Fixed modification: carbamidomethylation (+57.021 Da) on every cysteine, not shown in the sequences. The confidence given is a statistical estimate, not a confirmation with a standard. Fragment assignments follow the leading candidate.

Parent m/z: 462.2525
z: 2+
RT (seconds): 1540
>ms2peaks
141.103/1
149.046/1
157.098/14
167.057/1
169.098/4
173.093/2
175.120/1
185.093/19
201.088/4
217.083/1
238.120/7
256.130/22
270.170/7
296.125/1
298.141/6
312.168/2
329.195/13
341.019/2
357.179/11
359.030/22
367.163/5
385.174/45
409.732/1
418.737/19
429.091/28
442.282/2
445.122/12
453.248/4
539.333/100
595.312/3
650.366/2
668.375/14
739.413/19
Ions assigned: 175.12 [y1+ +R], 329.20 [y3+ +PG], 442.28 [y4+ +I], 539.33 [y5+ +P], 270.17 [y5++], 668.38 [y6+ +E], 739.41 [y7+ +A], 418.74 [y8++ +P], 185.09 [b2+ +SP], 256.13 [b3+ +A], 385.17 [b4+ +E], 595.31 [b6+ +PI], 312.17 [y3-NH3+], 650.37 [y6-H2O+], 409.73 [y8-H2O++], 238.12 [b3-H2O+], 367.16 [b4-H2O+], 157.10 [a2+], 357.18 [a4+], 453.25 [precursor-H2O++], 141.10 [internal PA-CO], 169.10 [internal PA], 173.09 [internal AE-CO], 201.09 [internal AE], 298.14 [internal PAE]
Plausible peptides:
1) SPAEPIPGR - 0.99
Mods: none
Calculated monoisotopic mass: 922.4872 Da
Precursor mass error: +3.5 ppm
Intensity explained: 83%
Taxon: Homo sapiens

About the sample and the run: The sample comes from Homo sapiens. The method of fragmentation was HCD.